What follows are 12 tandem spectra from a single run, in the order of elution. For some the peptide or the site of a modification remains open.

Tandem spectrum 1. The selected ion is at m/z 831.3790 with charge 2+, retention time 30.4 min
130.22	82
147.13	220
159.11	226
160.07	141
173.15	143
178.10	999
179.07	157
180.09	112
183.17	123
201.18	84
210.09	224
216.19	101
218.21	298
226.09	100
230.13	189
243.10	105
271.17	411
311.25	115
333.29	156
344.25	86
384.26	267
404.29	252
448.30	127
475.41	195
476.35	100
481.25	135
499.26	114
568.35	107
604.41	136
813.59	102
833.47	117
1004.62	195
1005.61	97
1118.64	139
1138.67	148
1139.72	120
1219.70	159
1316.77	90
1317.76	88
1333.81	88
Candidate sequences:
1. VTQNTNGNNDEAWAK (0.99)
Assigned peaks:
130.22	y1-NH3
147.13	y1
159.11	immonium W
173.15	a2
183.17	b2-H2O
201.18	b2
218.21	y2
311.25	b3-H2O
404.29	y3
475.41	y4
604.41	y5
833.47	y7
1004.62	y9
1005.61	y9 M+1
1118.64	y10
1219.70	y11
1333.81	y12

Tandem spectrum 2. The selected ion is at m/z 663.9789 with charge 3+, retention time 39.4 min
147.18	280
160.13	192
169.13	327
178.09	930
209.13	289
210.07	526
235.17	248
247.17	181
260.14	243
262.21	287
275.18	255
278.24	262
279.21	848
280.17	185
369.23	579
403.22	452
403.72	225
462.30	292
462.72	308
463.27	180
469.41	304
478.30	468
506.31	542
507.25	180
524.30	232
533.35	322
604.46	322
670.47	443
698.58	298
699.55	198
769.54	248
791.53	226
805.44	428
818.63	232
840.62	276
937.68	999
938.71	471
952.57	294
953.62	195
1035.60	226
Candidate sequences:
1. AC(cam)HHPSDFTPAVHASLDK (0.99)
Assigned peaks:
147.18	y1
262.21	y2
369.23	b3
403.22	b7++
462.30	y4
469.41	y9++
506.31	b4
507.25	b4 M+1
533.35	y5
670.47	y6
769.54	y7
805.44	b7
840.62	y8
937.68	y9
938.71	y9 M+1
952.57	b8
953.62	b8 M+1
1035.60	b9-H2O

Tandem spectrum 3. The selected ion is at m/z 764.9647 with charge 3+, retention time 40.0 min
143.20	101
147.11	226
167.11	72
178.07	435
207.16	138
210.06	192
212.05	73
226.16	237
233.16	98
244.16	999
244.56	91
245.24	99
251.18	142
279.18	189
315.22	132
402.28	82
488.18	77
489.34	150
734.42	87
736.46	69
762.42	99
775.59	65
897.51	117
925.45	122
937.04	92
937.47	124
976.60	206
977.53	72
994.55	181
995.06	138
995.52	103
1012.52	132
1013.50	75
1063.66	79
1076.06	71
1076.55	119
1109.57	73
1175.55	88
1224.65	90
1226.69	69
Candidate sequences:
1. AAYDYC(cam)EH(cam)YSPDC(cam)DSSAPK (0.55)
2. AAYDYC(cam)E(cam)HYSPDC(cam)DSSAPK (0.15)
Assigned peaks (top candidate):
143.20	b2
147.11	y1
226.16	y2-H2O
244.16	y2
315.22	y3
402.28	y4
489.34	y5
775.59	y13++
937.04	y15++
976.60	y9
977.53	y9 M+1
994.55	y16++
1063.66	y10
1076.06	y17++
1226.69	y11

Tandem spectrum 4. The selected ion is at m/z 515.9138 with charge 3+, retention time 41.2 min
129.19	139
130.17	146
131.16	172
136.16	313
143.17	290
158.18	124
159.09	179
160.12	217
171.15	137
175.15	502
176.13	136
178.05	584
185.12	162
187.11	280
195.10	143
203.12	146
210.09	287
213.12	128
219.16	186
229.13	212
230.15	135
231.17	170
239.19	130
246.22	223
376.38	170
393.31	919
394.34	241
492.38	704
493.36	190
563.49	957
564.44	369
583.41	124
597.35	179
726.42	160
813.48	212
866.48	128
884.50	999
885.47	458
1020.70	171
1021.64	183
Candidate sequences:
1. ASETHGGEDVAVFAR (0.99)
Assigned peaks:
131.16	a2
158.18	y1-NH3
159.09	b2
175.15	y1
229.13	y2-NH3
246.22	y2
376.38	b8-H2O++ or y3-NH3
393.31	y3
394.34	y3 M+1
492.38	y4
493.36	y4 M+1
563.49	y5
564.44	y5 M+1
583.41	b6
866.48	b9-H2O
884.50	b9
885.47	b9 M+1
1020.70	y10

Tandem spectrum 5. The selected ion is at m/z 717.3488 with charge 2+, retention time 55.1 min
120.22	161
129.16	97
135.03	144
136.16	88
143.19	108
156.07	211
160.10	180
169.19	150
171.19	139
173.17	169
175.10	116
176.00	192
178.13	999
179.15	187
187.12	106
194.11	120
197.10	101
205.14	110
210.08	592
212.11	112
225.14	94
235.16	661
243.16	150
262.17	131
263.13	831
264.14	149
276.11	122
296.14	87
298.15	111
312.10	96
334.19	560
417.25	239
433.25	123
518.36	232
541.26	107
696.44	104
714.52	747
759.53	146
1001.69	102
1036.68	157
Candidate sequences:
1. DFAVSTVPVTSSSH (0.99)
Assigned peaks:
120.22	immonium F
156.07	y1
225.14	y2-H2O
235.16	a2
243.16	y2
263.13	b2
312.10	y3-H2O
334.19	b3
417.25	y4
433.25	b4
518.36	y5
714.52	y7

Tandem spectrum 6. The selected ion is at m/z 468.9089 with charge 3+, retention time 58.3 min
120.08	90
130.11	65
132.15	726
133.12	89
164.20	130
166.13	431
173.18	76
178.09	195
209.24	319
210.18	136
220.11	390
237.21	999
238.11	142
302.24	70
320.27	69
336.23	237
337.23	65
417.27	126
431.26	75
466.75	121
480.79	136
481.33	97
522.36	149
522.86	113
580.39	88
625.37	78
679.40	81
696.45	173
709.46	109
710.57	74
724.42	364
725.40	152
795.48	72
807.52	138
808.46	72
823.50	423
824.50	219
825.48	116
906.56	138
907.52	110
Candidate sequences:
1. VHVEDENHISLL (0.99)
Assigned peaks:
132.15	y1
209.24	a2
237.21	b2
336.23	b3
480.79	b8++
580.39	b5
679.40	y6-NH3
696.45	y6
709.46	b6
807.52	y7-H2O
823.50	b7
824.50	b7 M+1

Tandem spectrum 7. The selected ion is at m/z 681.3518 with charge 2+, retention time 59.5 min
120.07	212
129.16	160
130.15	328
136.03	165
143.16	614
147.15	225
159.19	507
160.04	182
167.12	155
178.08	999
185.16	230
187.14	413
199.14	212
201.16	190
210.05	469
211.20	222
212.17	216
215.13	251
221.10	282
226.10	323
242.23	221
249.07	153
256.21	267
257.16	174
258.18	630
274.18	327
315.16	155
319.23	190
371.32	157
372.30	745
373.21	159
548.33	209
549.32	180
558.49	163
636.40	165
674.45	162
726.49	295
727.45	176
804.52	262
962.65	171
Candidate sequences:
1. (carb)-DVLQHPAWPQK (0.40)
Assigned peaks:
129.16	y1-H2O
130.15	y1-NH3
147.15	y1
159.19	immonium W
258.18	b2
315.16	y5++
371.32	b3
372.30	y3
373.21	y3 M+1
558.49	y4
636.40	b5
726.49	y6
727.45	y6 M+1
804.52	b7

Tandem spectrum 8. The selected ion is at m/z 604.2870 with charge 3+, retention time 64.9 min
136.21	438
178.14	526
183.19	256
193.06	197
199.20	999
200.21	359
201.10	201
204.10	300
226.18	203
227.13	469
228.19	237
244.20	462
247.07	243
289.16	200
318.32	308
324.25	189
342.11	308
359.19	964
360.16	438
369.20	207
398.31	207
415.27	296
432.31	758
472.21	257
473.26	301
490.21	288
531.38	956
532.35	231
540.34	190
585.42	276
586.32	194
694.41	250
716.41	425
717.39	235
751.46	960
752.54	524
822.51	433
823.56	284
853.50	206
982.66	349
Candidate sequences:
1. LIDQDMLC(cam)AGYVNGNK (0.99)
Assigned peaks:
136.21	immonium Y
199.20	a2
227.13	b2
318.32	y3
324.25	b3-H2O
415.27	y4-NH3 or b7++
432.31	y4
531.38	y5
532.35	y5 M+1
585.42	b5
694.41	y6
716.41	b6
717.39	b6 M+1
751.46	y7
752.54	y7 M+1
822.51	y8
823.56	y8 M+1
982.66	y9

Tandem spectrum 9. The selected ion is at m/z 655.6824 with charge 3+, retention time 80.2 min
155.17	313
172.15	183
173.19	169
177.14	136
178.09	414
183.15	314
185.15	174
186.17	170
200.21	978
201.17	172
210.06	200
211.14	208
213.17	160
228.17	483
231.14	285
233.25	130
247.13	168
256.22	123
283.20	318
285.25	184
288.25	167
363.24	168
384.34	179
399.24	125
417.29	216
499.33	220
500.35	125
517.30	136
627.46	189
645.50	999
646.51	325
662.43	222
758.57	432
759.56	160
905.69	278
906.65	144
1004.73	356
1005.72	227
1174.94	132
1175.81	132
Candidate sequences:
1. NLGFTEEGIVFLPK(cam)TDK (0.60)
2. NLGFTEEGIVFLPKTD(cam)K (0.15)
Assigned peaks (top candidate):
200.21	a2
211.14	b2-NH3
228.17	b2
285.25	b3
363.24	y3
627.46	y5-H2O
645.50	y5
646.51	y5 M+1
662.43	b6
758.57	y6
759.56	y6 M+1
905.69	y7
906.65	y7 M+1
1004.73	y8
1005.72	y8 M+1
1174.94	y10

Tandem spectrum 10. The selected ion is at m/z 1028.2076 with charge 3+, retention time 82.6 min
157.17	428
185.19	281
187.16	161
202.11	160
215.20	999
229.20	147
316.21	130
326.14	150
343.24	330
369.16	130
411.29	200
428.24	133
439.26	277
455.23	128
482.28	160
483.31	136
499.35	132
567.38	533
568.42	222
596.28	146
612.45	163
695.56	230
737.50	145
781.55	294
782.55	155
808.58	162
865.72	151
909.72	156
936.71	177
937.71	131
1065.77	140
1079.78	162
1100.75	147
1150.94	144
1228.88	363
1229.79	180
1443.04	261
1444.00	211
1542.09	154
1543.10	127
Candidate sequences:
1. AISNNEADAVTLDGGLVYEAGLKPNNLKPV (0.90)
Assigned peaks:
157.17	a2
185.19	b2
215.20	y2
343.24	y3
369.16	b4-NH3
482.28	b5-H2O
612.45	b6-NH3
781.55	y7
782.55	y7 M+1
909.72	y8
1079.78	y10
1150.94	y11
1443.04	y13
1444.00	y13 M+1
1542.09	y14
1543.10	y14 M+1

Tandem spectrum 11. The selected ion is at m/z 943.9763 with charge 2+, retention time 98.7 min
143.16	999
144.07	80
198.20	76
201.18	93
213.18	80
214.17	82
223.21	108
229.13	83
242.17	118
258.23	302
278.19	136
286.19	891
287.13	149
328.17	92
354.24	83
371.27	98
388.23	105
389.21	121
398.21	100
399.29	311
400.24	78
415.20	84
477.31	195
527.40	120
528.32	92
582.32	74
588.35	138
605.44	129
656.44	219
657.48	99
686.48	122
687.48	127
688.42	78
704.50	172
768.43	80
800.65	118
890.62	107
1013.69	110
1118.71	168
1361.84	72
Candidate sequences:
1. (cam)-LDLQEINNWVQAQMK (0.35)
2. (cam)-IDLQEINNWVQAQMK (0.35)
Assigned peaks (top candidate):
143.16	a1
258.23	a2
278.19	y2
286.19	b2
371.27	a3
388.23	y3-H2O
389.21	y3-NH3
399.29	b3
400.24	b3 M+1
477.31	y4
527.40	b4
588.35	y5-NH3
605.44	y5
656.44	b5
657.48	b5 M+1
686.48	y6-H2O
687.48	y6-NH3
704.50	y6
890.62	y7
1118.71	y9

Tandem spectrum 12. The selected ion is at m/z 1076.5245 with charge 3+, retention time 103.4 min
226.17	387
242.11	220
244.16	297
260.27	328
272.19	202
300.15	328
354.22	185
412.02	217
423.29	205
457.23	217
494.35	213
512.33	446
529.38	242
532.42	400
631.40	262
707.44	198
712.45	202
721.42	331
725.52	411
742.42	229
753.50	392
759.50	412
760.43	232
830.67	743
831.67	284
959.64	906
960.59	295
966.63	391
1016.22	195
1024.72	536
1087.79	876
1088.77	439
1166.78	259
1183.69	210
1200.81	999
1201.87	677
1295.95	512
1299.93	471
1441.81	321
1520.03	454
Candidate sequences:
1. C(cam)QDGWQLWIQDGEAQLVIQEAQVTQAGR (0.90)
Assigned peaks:
272.19	b2-NH3
532.42	y5
631.40	y6
742.42	y7-NH3
759.50	y7
760.43	y7 M+1
830.67	y8
831.67	y8 M+1
959.64	y9
960.59	y9 M+1
1087.79	y10
1088.77	y10 M+1
1183.69	y11-NH3
1200.81	y11
1201.87	y11 M+1
1299.93	y12

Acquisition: The protein sample was treated with trypsin for digestion. These are HCD spectra. MS2 resolution: low (0.5 m/z tolerance).